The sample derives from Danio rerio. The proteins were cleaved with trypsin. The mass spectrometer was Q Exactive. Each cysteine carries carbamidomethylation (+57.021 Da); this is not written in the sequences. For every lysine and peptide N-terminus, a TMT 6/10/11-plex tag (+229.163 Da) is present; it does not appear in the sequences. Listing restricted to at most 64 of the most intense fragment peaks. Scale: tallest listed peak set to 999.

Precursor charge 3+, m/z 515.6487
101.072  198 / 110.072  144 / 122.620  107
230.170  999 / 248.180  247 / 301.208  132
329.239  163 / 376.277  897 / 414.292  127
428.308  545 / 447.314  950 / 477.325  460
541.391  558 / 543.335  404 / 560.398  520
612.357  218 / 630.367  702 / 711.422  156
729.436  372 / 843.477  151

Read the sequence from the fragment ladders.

The precursor m/z of 515.6487 at charge 3+ translates to a neutral mass of 1543.924 Da.

The y series is read from the C-terminus and starts from water plus a proton (19.018):
y1 376.277: +357.259 = K(+229.16)
y2 447.314: +71.037 = A
y3 560.398: +113.084 = L/I
Difference between MH+ and the last y ion: 984.53 = a gap, left open

b ions: N-terminus first, starting mass one proton (1.007):
b1 301.208: +300.201 = A with the terminal +229.16
b2 414.292: +113.084 = L/I
b3 543.335: +129.043 = E
b4 630.367: +87.032 = S
b5 729.436: +99.069 = V
b6 843.477: +114.041 = N

The complement of y 560.398 lies 142.06 from b 843.477: a gap consistent with A + A

Sequence with mass gaps: ALESVN<gap 142.06>LAK. Leu and Ile weigh the same, so both are written L.

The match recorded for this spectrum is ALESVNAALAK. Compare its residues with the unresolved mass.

The gap of 142.06 is AA, calculated 142.074.
Its calculated mass is 1543.934 Da, and the precursor gives 1543.924.

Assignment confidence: confident
Peak annotations: {"376.277": "y1", "447.314": "y2", "560.398": "y3", "301.208": "b1", "414.292": "b2", "543.335": "b3", "630.367": "b4", "729.436": "b5", "843.477": "b6", "612.357": "b4-H2O", "711.422": "b5-H2O", "230.170": "whole tag"}